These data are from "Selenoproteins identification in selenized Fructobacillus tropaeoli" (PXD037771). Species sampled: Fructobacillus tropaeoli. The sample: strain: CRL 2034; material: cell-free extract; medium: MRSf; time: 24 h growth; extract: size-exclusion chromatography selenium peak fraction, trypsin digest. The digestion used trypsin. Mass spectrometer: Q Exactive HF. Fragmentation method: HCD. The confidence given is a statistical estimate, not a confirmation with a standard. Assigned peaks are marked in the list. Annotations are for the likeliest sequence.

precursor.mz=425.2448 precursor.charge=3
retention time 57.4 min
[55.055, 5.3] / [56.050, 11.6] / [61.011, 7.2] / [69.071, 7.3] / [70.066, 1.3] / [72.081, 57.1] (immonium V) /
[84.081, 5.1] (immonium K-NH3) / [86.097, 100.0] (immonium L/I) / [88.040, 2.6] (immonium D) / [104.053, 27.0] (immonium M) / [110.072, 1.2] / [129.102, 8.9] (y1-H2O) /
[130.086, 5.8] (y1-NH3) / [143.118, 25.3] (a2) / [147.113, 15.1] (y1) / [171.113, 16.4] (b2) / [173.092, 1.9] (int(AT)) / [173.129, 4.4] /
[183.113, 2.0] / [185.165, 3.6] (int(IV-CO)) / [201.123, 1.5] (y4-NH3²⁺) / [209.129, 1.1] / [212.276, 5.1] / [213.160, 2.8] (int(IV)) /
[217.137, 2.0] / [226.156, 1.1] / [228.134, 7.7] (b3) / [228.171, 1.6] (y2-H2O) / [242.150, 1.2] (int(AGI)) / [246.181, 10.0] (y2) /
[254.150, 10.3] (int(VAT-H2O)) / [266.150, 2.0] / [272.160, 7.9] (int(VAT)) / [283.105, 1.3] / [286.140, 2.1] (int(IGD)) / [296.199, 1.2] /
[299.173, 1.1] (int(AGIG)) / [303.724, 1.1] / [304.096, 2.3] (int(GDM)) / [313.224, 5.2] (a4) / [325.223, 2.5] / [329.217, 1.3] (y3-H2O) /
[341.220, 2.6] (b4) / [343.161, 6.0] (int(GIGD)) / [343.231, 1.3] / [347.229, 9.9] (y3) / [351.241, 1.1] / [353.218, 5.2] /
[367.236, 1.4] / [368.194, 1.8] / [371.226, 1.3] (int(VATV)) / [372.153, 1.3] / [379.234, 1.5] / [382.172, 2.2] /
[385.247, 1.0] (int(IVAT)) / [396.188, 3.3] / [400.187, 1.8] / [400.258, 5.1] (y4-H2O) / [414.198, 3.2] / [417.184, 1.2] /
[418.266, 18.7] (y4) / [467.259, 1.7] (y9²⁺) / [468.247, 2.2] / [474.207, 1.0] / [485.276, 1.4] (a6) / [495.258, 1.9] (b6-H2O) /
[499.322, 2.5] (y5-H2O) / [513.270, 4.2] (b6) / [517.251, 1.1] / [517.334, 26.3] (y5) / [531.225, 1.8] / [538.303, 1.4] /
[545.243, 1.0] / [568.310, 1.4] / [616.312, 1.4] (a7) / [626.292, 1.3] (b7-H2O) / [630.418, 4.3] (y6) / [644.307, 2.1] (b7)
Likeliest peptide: VAGIGDMIVATVK (99%)
Modifications: none; Error: +1.1 ppm; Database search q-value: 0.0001; Protein: Large ribosomal subunit protein uL14 (rplN, A0A3F3H444); Precursor neutral mass: 1272.713 Da; Residues whose order the peaks leave open: V1-A2, G5-D6